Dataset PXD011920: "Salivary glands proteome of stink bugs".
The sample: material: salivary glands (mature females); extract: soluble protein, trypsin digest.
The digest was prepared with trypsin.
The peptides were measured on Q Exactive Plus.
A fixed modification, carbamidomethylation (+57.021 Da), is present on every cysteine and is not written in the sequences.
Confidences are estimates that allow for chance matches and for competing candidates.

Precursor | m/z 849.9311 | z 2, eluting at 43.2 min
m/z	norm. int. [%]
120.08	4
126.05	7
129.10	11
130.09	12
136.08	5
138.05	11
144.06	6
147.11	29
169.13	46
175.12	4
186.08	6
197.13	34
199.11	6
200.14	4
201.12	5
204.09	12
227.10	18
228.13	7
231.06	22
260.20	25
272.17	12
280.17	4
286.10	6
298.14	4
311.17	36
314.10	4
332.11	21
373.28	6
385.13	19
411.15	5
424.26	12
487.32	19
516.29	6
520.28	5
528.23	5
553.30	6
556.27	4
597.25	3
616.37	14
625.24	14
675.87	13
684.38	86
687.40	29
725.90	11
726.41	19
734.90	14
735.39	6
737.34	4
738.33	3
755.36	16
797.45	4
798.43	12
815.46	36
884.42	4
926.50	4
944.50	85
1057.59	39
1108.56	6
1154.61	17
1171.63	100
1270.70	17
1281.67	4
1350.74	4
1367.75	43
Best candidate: DDTPVNLEQAENLIK (prob. 0.99)
Elemental formula: C72H119N19O28 | Calculated monoisotopic mass: 1697.8472 Da | Precursor mass error: +0.3 ppm | Explained intensity: 82% | Backbone bonds with an ion: 13 of 14 | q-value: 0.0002 | Order not fixed by the main ion series: none
Ion assignments: y10 at 1171.63; y12^2 at 684.38; y8 at 944.50; internal PV-CO at 169.13; y12 at 1367.75; y9 at 1057.59; y7 at 815.46; internal PVN at 311.17; internal PV at 197.13; y1 at 147.11; y6 at 687.40; y2 at 260.20; b2 at 231.06; b3 at 332.11; y4 at 487.32; y10-NH3 at 1154.61; y11 at 1270.70; b7 at 755.36; y5 at 616.37; y13^2 at 734.90; b6-NH3 at 625.24; y12-NH3^2 at 675.87; y7-NH3 at 798.43; y1-NH3 at 130.09; internal PVNL at 424.26; y1-H2O at 129.10; y13-H2O^2 at 725.90; internal NL at 228.13; internal TP at 199.11; y3 at 373.28; internal PVNLE at 553.30; b5 at 528.23; b4-H2O at 411.15; y8-H2O at 926.50; b7-H2O at 737.34; y7-H2O at 797.45; b3-H2O at 314.10; internal NL-CO at 200.14; b7-NH3 at 738.33